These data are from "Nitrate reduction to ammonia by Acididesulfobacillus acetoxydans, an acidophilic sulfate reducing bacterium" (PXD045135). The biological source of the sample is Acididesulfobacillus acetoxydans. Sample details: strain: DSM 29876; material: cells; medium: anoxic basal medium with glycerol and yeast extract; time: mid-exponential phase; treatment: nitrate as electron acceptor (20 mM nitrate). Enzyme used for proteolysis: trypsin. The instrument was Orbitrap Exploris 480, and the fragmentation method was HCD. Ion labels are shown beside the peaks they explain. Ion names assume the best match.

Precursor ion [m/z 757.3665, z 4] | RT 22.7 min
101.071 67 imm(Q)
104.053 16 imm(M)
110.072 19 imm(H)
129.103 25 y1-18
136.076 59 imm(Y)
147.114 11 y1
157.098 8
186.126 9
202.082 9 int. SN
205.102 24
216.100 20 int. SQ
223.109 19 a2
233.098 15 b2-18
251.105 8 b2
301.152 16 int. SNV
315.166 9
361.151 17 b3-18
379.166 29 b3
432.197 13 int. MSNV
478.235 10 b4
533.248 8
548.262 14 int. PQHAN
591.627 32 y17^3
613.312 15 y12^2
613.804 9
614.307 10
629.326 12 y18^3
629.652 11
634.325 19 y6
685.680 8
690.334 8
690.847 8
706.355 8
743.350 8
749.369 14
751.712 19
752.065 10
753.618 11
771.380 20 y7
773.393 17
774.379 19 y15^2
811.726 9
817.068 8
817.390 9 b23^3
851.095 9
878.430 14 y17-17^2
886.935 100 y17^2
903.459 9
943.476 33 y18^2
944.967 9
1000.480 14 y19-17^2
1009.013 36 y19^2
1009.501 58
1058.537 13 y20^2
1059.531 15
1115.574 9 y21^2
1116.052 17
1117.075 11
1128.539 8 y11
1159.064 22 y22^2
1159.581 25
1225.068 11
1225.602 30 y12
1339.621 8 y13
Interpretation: YSQVTMSNVMLPQHANPSGNVHGGEIMK
Match confidence: 0.99
Formula: C128H204N38O41S3
Theoretical neutral mass: 3025.4208 Da
Mass error: +5.3 ppm
Bond coverage: 17 of 27
Source protein: Acyl-CoA hydrolase (DEACI_0894, A0A8S0WEL1)
Order taken from the database: Y1-S2, T5-M6, P12-Q13, H14-A15, S18-V21, G24-M27